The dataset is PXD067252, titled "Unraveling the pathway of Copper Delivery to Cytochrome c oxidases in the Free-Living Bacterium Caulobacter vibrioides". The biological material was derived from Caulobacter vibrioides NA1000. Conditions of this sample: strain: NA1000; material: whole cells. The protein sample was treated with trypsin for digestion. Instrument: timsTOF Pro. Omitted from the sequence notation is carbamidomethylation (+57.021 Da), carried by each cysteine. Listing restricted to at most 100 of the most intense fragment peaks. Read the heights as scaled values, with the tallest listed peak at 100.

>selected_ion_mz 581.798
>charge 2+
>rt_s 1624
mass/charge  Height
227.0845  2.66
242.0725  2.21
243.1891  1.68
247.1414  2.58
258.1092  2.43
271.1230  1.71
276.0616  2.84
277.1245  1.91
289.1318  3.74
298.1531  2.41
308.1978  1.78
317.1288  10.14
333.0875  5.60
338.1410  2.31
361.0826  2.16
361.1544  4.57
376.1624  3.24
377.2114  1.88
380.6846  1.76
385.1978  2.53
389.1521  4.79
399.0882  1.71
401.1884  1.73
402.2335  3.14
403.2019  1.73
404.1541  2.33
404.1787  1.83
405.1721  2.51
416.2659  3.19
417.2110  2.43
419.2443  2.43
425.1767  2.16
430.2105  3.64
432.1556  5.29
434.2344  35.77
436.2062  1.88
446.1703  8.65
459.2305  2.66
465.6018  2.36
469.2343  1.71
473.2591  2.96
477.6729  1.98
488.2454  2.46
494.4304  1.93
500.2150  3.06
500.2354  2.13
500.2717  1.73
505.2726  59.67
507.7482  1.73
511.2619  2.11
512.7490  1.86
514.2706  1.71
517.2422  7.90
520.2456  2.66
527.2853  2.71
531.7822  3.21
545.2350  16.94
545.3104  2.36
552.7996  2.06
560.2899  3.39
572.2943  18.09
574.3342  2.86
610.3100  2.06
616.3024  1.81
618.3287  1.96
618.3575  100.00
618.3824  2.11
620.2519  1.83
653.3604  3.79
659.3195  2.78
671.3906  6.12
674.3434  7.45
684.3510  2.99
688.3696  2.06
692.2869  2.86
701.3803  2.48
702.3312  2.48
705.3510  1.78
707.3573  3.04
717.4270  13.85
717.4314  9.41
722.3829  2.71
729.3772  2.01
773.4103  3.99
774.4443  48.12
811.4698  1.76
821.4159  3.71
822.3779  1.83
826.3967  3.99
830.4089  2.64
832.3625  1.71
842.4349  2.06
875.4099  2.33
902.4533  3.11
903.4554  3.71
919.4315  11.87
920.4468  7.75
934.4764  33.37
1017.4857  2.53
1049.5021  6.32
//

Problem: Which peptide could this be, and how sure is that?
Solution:
- LDCGVLAGTTR | confident

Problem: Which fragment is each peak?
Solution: 317.1288 = internal-CGV, 333.0875 = internal-DCG, 361.1544 = a_3, 377.2114 = y_3, 389.1521 = b_3, 417.2110 = y_4-NH3, 430.2105 = internal-CGVL, 432.1556 = internal-DCGV, 434.2344 = y_4, 446.1703 = b_4, 459.2305 = y_9-NH3^2+, 488.2454 = y_5-NH3, 505.2726 = y_5, 517.2422 = a_5, 545.2350 = b_5, 618.3575 = y_6, 717.4270 = y_7, 774.4443 = y_8, 934.4764 = y_9, 1049.5021 = y_10

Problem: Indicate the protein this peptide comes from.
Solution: Probable branched-chain-amino-acid aminotransferase (CCNA_03047, A0A0H3CDT0), residues 181 to 191.